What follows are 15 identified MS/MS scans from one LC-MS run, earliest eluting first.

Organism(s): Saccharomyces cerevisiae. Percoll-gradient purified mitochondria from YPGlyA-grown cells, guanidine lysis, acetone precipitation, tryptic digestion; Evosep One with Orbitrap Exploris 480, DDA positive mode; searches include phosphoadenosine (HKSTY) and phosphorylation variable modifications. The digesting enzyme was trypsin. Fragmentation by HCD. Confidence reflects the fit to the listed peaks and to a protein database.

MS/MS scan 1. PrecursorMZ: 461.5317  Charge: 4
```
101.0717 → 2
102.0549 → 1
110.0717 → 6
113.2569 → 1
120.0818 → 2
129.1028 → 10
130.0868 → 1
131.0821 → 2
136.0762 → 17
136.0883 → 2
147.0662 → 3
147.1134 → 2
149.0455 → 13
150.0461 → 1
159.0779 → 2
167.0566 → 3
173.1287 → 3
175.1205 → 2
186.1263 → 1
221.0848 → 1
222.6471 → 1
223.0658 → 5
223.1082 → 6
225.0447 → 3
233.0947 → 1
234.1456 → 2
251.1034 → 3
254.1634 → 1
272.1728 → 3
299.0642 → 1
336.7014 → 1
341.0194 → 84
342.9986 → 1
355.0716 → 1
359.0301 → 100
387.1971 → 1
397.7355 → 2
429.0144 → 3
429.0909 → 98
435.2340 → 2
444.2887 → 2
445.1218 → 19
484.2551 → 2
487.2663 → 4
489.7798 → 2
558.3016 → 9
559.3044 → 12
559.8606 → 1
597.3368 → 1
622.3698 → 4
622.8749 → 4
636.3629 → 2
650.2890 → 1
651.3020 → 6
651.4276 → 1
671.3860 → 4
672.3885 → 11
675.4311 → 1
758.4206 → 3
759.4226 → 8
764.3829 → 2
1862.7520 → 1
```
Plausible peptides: {"TREPLQPRPPVKPLSK": "90%"}
Modified residues: none | Elemental formula: C83H143N25O22 | Precursor neutral mass: 1842.098 Da
Explained peaks:
- y1-H2O, 129.1028
- y2, 234.1456
- imm(Q), 101.0717
- b8^2, 489.7798
- y4, 444.2887
- b4, 484.2551
- y1, 147.1134
- b11^2, 636.3629
- y1-NH3, 130.0868
- b3, 387.1971
- y4^2, 222.6471
- b5, 597.3368
- imm(E), 102.0549
- y10^2, 559.8606
Looks chimeric with: YSIASQPR, 2+, precursor 461.25. Ions: y1 175.1205, b2 251.1034, y2 272.1728, y4 487.2663, y5 558.3016, y6 671.3860, y7 758.4206

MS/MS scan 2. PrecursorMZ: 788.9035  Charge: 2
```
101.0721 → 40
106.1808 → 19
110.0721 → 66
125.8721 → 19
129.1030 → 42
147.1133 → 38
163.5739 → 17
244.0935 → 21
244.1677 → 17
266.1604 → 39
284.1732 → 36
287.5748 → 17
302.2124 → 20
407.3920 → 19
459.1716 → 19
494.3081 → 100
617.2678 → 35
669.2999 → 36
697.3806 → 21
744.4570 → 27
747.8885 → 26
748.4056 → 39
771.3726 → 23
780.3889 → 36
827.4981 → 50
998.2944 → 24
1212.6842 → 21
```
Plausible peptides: {"QDGGTNLM(+15.99)LHPLHK": "90%"}
Modified residues: oxidation on M8 | Elemental formula: C67H109N21O21S | Precursor neutral mass: 1575.792 Da
Explained peaks:
- y4, 494.3081
- imm(H), 110.0721
- y1-H2O, 129.1030
- a1, 101.0721
- y2-H2O, 266.1604
- y1, 147.1133
- precursor-NH3^2, 780.3889
- y2, 284.1732
- y6, 744.4570
- y11-CH4SO, 1212.6842
- b2, 244.0935

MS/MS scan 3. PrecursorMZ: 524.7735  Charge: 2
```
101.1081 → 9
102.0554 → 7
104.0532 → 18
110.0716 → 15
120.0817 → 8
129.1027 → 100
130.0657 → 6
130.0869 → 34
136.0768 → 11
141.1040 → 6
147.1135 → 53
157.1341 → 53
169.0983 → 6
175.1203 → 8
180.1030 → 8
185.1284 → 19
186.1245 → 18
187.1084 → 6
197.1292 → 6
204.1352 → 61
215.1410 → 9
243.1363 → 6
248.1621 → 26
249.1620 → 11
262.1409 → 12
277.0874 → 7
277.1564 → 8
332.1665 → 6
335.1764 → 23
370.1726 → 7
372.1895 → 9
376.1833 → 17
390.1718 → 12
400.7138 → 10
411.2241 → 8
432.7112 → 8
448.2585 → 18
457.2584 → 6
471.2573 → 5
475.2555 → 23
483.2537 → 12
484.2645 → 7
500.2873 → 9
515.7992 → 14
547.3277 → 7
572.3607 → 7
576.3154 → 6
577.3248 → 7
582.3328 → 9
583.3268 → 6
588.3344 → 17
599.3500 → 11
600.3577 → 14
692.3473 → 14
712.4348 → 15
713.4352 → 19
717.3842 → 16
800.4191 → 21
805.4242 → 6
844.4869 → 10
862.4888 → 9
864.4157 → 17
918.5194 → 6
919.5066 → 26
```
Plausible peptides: {"ALM(+15.99)EIVNDK": "99%"}
Modified residues: oxidation on M3 | Elemental formula: C44H77N11O16S | Precursor neutral mass: 1047.532 Da
Explained peaks:
- y1-H2O, 129.1027
- y1, 147.1135
- a2, 157.1341
- y1-NH3, 130.0869
- y4, 475.2555
- y7-CH4SO, 800.4191
- b2, 185.1284
- imm(M), 104.0532
- y7, 864.4157
- y3, 376.1833
- y5, 588.3344
- y6, 717.3842
- int(LM(+15.99)E), 390.1718
- y2, 262.1409
- y7-CH4SO^2, 400.7138
- imm(K), 101.1081
- y7^2, 432.7112
- imm(E), 102.0554
- b3, 332.1665
Looks chimeric with: KGSNLVLMGK, 2+, precursor 523.81. Ions: b2 186.1245, y2 204.1352, y3 335.1764, y4 448.2585, b5 500.2873, y5 547.3277, b6 599.3500, b7 712.4348

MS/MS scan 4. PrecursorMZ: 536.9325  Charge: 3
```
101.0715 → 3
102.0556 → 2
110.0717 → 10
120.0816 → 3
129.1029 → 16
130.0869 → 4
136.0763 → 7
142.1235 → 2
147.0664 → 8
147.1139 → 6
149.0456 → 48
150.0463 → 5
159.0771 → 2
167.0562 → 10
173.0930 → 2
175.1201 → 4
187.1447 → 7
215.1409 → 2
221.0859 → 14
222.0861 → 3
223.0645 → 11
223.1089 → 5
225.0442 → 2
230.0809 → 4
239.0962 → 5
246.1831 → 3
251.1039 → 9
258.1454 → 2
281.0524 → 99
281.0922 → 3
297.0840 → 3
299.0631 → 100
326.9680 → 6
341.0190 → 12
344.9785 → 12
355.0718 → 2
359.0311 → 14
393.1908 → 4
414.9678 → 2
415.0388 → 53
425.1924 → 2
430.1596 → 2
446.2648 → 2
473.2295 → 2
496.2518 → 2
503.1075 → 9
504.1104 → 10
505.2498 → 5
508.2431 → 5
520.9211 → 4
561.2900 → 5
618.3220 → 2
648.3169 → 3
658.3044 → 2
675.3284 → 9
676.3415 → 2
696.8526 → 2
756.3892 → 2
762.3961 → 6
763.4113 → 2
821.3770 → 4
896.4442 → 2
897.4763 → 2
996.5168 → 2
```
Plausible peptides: {"DYKTPTDLNDAEVK": "90%"}
Modified residues: none | Elemental formula: C69H109N17O27 | Precursor neutral mass: 1607.776 Da
Explained peaks:
- y1-H2O, 129.1029
- a2, 251.1039
- y6, 675.3284
- imm(Y), 136.0763
- y1, 147.1139
- y5, 561.2900
- b4, 508.2431
- b7, 821.3770
- y1-NH3, 130.0869
- y2, 246.1831
- imm(E), 102.0556
- y4, 446.2648
- y6-NH3, 658.3044

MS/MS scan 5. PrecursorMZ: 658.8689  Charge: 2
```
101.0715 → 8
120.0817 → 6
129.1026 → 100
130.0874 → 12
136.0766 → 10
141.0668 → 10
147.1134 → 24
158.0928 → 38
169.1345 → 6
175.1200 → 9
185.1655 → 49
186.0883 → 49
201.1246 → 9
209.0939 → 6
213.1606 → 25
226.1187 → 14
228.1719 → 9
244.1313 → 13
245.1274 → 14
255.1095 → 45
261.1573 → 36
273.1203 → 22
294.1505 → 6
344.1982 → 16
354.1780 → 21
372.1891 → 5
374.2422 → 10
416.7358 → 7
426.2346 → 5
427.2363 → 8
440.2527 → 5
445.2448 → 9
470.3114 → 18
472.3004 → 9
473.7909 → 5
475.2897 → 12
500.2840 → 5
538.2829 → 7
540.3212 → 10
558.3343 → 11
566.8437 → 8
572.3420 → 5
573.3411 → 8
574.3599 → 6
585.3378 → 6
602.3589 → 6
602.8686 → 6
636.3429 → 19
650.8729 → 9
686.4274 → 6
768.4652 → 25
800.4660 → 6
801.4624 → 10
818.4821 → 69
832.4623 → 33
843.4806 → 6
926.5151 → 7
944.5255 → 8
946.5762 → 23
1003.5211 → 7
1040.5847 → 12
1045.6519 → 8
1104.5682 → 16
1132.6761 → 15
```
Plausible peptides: {"IVTGNPVTQIM(+15.99)K": "99%"}
Modified residues: oxidation on M11 | Elemental formula: C57H101N15O18S | Precursor neutral mass: 1315.723 Da
Explained peaks:
- y1-H2O, 129.1026
- a2, 185.1655
- y7, 832.4623
- b2, 213.1606
- y7-CH4SO, 768.4652
- y1, 147.1134
- y5, 636.3429
- y10, 1104.5682
- y1-NH3, 130.0874
- y10-CH4SO, 1040.5847
- imm(Q), 101.0715
- y7^2, 416.7358
- y9, 1003.5211
- y2, 294.1505
- y5-CH4SO, 572.3420

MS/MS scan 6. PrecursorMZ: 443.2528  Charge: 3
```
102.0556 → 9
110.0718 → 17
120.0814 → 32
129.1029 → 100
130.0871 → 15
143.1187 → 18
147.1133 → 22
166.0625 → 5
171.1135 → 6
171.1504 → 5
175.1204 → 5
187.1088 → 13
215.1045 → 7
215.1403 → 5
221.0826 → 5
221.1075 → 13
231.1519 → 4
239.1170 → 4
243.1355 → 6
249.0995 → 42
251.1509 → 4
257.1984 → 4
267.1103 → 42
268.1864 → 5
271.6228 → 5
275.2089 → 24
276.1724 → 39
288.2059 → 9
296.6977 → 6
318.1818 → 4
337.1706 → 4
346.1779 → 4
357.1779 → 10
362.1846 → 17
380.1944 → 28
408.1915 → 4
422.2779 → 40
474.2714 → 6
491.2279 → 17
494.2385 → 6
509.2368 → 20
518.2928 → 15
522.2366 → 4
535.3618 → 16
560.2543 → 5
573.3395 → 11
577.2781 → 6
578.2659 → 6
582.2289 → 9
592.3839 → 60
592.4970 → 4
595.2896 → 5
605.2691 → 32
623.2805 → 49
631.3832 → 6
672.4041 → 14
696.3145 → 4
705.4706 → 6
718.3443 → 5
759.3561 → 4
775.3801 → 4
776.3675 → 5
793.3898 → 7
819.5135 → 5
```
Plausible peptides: {"EHLENLGIFKK": "99%"}
Modified residues: none | Elemental formula: C61H98N16O17 | Precursor neutral mass: 1326.737 Da
Explained peaks:
- y1-H2O, 129.1029
- y5, 592.3839
- b5, 623.2805
- b2, 267.1103
- b2-H2O, 249.0995
- y3, 422.2779
- int(FK), 276.1724
- imm(F), 120.0814
- b5-H2O, 605.2691
- b3, 380.1944
- y2, 275.2089
- y1, 147.1133
- b4, 509.2368
- int(LG-CO), 143.1187
- b4-H2O, 491.2279
- imm(H), 110.0718
- b3-H2O, 362.1846
- y4, 535.3618
- y1-NH3, 130.0871
- int(LEN), 357.1779
- a1, 102.0556
- b7, 793.3898
- int(LG), 171.1135
- y5^2, 296.6977
- int(LE), 243.1355
- int(HLEN), 494.2385
- y6, 705.4706
- b7-NH3, 776.3675
- int(LE-CO), 215.1403
- a5, 595.2896
- y4^2, 268.1864
- y7, 819.5135
- int(GIF), 318.1818
- int(HL), 251.1509
- y2-H2O, 257.1984
- a2, 239.1170
- b7-H2O, 775.3801

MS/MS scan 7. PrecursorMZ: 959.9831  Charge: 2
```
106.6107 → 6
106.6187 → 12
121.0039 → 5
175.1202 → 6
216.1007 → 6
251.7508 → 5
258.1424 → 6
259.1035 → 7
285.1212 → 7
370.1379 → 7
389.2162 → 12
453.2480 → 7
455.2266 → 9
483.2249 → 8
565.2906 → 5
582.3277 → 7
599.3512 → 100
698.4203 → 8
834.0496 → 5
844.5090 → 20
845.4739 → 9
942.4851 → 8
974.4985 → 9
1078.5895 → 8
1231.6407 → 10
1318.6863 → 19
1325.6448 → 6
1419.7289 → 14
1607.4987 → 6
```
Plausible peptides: {"GNSAGLTSGTVEM(+15.99)VPINQK": "90%"}
Modified residues: oxidation on M13 | Elemental formula: C79H135N23O30S | Precursor neutral mass: 1917.952 Da
Explained peaks:
- y5, 599.3512
- y12, 1318.6863
- y13, 1419.7289
- y3, 389.2162
- y11, 1231.6407
- y8, 974.4985
- b6-NH3, 483.2249
- y6, 698.4203
- int(PINQ), 453.2480
- b3, 259.1035
- y5-NH3, 582.3277
- b5-NH3, 370.1379
- y2-NH3, 258.1424
- int(SAG), 216.1007

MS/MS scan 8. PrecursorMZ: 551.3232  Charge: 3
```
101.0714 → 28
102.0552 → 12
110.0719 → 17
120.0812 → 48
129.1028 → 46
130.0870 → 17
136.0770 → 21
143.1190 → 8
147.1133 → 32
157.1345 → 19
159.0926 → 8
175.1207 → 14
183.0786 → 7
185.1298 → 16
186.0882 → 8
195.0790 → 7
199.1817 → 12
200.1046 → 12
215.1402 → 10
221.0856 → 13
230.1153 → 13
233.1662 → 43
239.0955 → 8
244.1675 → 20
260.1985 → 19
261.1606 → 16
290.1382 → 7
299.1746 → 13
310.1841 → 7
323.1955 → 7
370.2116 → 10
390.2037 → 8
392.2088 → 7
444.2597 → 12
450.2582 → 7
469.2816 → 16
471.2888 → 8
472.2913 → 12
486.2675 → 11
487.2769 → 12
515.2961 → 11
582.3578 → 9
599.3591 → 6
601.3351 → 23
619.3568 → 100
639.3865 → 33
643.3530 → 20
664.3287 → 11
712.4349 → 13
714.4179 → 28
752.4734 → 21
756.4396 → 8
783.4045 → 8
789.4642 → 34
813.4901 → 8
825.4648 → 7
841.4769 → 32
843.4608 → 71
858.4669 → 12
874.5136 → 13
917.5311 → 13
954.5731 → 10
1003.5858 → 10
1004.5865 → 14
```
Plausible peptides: {"TQIAAGSATVLGLGPAPK": "90%"}
Modified residues: none | Elemental formula: C73H126N20O23 | Precursor neutral mass: 1650.948 Da
Explained peaks:
- y1-H2O, 129.1028
- y7, 639.3865
- y1, 147.1133
- imm(Q), 101.0714
- y8, 752.4734
- y2, 244.1675
- y1-NH3, 130.0870
- y5, 469.2816
- b2, 230.1153
- b9-H2O, 783.4045
Looks chimeric with: FIELEVTPR, 2+, precursor 552.31. Ions: y1 175.1207, b2 261.1606, b3 390.2037, y4 472.2913, y5 601.3351, y6 714.4179, y7 843.4608

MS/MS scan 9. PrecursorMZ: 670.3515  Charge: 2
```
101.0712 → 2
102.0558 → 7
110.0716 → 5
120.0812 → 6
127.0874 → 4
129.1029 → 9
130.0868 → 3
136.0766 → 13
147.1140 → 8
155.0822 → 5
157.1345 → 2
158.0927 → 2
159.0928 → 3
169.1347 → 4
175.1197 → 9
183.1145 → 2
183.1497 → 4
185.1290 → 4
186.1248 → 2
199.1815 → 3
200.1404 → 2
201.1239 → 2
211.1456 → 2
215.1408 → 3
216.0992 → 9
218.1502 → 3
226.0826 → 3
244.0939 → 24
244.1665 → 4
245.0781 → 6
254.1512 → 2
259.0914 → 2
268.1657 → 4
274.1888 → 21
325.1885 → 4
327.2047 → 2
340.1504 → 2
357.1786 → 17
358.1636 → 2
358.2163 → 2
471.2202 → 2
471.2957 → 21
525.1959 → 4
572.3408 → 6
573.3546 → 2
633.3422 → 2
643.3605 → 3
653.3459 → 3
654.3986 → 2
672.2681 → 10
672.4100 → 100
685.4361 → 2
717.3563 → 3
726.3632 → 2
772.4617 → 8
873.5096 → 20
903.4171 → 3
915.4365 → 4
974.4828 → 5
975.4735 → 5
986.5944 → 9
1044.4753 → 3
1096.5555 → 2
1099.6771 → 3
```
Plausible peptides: {"TVTELVM(+15.99)NAFAK": "90%"}
Modified residues: oxidation on M7 | Elemental formula: C59H98N14O19S | Precursor neutral mass: 1338.688 Da
Explained peaks:
- y1-H2O, 129.1029
- y1, 147.1140
- imm(E), 102.0558
- imm(F), 120.0812
- b9, 975.4735
- y2, 218.1502
- y1-NH3, 130.0868
- b6, 643.3605
- b2-H2O, 183.1145
- b2, 201.1239
- y2-H2O, 200.1404

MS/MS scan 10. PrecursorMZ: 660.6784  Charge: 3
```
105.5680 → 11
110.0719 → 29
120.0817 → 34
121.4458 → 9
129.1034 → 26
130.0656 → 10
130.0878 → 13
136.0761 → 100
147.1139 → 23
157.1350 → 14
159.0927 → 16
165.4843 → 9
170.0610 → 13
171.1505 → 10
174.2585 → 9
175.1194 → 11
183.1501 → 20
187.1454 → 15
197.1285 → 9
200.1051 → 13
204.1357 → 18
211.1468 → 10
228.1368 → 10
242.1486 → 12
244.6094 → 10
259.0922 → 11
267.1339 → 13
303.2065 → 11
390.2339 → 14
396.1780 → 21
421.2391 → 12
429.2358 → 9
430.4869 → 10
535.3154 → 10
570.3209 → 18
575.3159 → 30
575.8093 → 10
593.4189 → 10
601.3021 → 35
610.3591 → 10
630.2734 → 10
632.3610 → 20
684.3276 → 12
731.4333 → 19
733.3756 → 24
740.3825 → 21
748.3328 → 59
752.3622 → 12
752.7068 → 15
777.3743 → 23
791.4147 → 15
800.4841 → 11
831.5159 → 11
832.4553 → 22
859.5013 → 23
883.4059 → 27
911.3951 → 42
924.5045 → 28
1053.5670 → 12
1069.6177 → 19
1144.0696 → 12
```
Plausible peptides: {"DRESIM(+15.99)YPLQVIESVGK": "99%"}
Modified residues: oxidation on M6 | Elemental formula: C86H142N22O29S | Precursor neutral mass: 1979.013 Da
Explained peaks:
- imm(Y), 136.0761
- b6, 748.3328
- b7, 911.3951
- b5, 601.3021
- a7, 883.4059
- y1-H2O, 129.1034
- y1, 147.1139
- y8, 859.5013
- y6, 632.3610
- y7, 731.4333
- y10, 1069.6177
- y2, 204.1357
- y4, 390.2339
- y1-NH3, 130.0878
- y8-H2O^2, 421.2391
- y3, 303.2065
- y10^2, 535.3154
- b4^2, 244.6094
- int(VIES), 429.2358

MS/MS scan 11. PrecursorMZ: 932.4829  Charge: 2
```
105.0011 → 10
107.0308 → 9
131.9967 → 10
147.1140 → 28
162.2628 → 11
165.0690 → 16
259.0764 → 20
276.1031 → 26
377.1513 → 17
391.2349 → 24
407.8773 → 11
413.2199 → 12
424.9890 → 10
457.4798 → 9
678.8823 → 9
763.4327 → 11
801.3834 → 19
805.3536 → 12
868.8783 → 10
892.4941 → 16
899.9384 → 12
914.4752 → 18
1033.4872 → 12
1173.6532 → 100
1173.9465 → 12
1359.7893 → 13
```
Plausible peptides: {"M(+15.99)QTQSVPLAEFNEILK": "90%"}
Modified residues: oxidation on M1 | Elemental formula: C82H134N20O27S | Precursor neutral mass: 1862.951 Da
Explained peaks:
- y10, 1173.6532
- y1, 147.1140
- b2, 276.1031
- b2-NH3, 259.0764
- b3, 377.1513
- y7, 892.4941
- y6, 763.4327

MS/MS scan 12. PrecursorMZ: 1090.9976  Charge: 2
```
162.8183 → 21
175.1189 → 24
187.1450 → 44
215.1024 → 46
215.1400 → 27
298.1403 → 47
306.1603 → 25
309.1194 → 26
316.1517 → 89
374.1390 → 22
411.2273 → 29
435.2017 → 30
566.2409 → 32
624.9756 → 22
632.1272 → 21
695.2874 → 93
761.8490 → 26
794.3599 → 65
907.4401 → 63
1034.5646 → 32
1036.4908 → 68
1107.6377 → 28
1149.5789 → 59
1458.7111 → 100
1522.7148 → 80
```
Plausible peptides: {"VDTIDDPEM(+15.99)LELVEMEMR": "99%"}
Modified residues: oxidation on M9 | Elemental formula: C90H149N21O35S3 | Precursor neutral mass: 2179.981 Da
Explained peaks:
- y5, 695.2874
- b3, 316.1517
- y12, 1522.7148
- y8, 1036.4908
- y6, 794.3599
- y7, 907.4401
- y9, 1149.5789
- b3-H2O, 298.1403
- b2, 215.1024
- int(TI-CO), 187.1450
- y4, 566.2409
- y3, 435.2017
- b4-H2O, 411.2273
- int(TI), 215.1400
- y12^2, 761.8490
- y2, 306.1603
- y1, 175.1189
- int(PEM(+15.99)), 374.1390

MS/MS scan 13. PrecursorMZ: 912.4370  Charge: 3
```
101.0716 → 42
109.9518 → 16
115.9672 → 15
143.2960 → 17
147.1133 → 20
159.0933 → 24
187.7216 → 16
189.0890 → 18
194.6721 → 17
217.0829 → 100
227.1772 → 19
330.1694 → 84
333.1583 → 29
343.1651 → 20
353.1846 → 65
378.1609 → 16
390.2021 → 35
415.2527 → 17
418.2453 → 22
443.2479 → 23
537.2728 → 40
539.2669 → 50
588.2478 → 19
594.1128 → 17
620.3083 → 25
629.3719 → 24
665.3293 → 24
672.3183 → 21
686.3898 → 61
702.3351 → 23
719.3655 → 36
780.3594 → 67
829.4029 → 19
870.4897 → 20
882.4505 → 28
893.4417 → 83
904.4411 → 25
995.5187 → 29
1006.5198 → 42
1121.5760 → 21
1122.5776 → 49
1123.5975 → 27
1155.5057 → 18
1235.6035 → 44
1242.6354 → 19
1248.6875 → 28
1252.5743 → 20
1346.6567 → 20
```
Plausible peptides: {"SELLNDPTM(+15.99)QNLQNDILDQFNEK": "99%"}
Modified residues: oxidation on M9 | Elemental formula: C115H183N31O44S | Precursor neutral mass: 2734.289 Da
Explained peaks:
- b2, 217.0829
- b3, 330.1694
- y7, 893.4417
- y6, 780.3594
- y10, 1235.6035
- imm(Q), 101.0716
- y8, 1006.5198
- y4, 537.2728
- y3, 390.2021
- y5, 665.3293
- b4, 443.2479
- y9, 1121.5760
- b6, 672.3183
- int(LND), 343.1651
- y1, 147.1133
- y11-NH3, 1346.6567
- int(PTM(+15.99)QN), 588.2478
- a2, 189.0890

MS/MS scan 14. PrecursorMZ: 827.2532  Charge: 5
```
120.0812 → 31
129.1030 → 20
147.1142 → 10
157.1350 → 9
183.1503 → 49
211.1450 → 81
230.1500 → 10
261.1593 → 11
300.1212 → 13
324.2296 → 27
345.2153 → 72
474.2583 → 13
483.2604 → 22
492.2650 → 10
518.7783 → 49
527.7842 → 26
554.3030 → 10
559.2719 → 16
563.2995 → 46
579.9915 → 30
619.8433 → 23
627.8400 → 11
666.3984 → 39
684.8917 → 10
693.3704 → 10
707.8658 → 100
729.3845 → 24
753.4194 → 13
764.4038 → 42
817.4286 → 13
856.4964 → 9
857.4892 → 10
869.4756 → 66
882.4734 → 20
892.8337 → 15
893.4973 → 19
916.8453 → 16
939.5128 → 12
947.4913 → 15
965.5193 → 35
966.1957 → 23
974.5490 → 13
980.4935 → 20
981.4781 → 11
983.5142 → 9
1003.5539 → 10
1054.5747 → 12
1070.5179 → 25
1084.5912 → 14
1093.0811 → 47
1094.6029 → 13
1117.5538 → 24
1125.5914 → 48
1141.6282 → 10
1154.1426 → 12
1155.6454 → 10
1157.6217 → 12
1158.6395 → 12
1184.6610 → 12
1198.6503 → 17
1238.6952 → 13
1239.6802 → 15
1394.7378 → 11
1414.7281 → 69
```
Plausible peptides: {"ERLPGISETAAIFAGVDVTKEPIPIIPTVHYNMGGIPTK": "90%"}
Modified residues: none | Elemental formula: C188H303N47O55S | Precursor neutral mass: 4131.230 Da
Explained peaks:
- y13^2, 707.8658
- int(LP), 211.1450
- y3, 345.2153
- y13, 1414.7281
- y16^2, 869.4756
- b10-H2O^2, 518.7783
- int(LP-CO), 183.1503
- b11, 1125.5914
- b21^2, 1093.0811
- b11^2, 563.2995
- y14^2, 764.4038
- b6, 666.3984
- y27^3, 965.5193
- imm(F), 120.0812
- y16^3, 579.9915
- int(IPI), 324.2296
- b10^2, 527.7842
- y10, 1117.5538
- b12^2, 619.8433
- b9-H2O^2, 483.2604
- y9, 980.4935
- y1-H2O, 129.1030
- b8, 882.4734
- y10^2, 559.2719
- y25^3, 892.8337
- b21-NH3^2, 1084.5912
- y20-NH3^2, 1094.6029
- y18^2, 974.5490
- b12, 1238.6952
- b7, 753.4194
- y8, 817.4286
- b10, 1054.5747
- int(IF), 261.1593
- b22^2, 1141.6282
- y1, 147.1142
- y2-H2O, 230.1500
- b13^2, 693.3704
- b11-H2O^2, 554.3030
- b9^2, 492.2650
- b9, 983.5142

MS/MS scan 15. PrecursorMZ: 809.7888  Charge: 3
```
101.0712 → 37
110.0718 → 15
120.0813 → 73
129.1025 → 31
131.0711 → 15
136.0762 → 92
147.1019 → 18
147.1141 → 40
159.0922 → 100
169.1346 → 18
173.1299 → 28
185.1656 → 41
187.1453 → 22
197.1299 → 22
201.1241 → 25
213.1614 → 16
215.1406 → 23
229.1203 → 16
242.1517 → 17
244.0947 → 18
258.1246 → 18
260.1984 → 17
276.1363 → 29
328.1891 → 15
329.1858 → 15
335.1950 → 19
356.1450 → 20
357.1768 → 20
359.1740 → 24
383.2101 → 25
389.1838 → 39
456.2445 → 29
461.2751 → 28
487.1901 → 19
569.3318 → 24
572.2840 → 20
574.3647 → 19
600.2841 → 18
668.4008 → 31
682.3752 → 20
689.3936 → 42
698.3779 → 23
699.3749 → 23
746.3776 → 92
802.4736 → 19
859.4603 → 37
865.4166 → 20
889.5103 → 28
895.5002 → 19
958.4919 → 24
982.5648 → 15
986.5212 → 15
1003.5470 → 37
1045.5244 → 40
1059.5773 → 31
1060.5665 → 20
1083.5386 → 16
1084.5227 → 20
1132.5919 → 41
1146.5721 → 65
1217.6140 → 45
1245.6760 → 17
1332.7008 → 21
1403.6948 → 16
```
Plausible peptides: {"VIQDLVVSGALSLENSIDLSNIK": "99%"}
Modified residues: none | Elemental formula: C106H183N27O37 | Precursor neutral mass: 2426.345 Da
Explained peaks:
- y6, 689.3936
- y10, 1132.5919
- a2, 185.1656
- y1, 147.1141
- y9, 1003.5470
- imm(Q), 101.0712
- b6, 668.4008
- y1-H2O, 129.1025
- b4, 456.2445
- y8, 889.5103
- y4, 461.2751
- b5, 569.3318
- y12, 1332.7008
- int(IQD), 357.1768
- y7, 802.4736
- y5, 574.3647
- int(GAL), 242.1517
- y11, 1245.6760
- y2, 260.1984
- b2, 213.1614
- int(DLV), 328.1891
- y9-NH3, 986.5212
- int(SGAL), 329.1858
- b10, 982.5648
Looks chimeric with: LTWATSFESFLSTK, 2+, precursor 809.42. Ions: b2 215.1406, y3 335.1950, y8 958.4919, y9 1045.5244, y10 1146.5721, y11 1217.6140, y12 1403.6948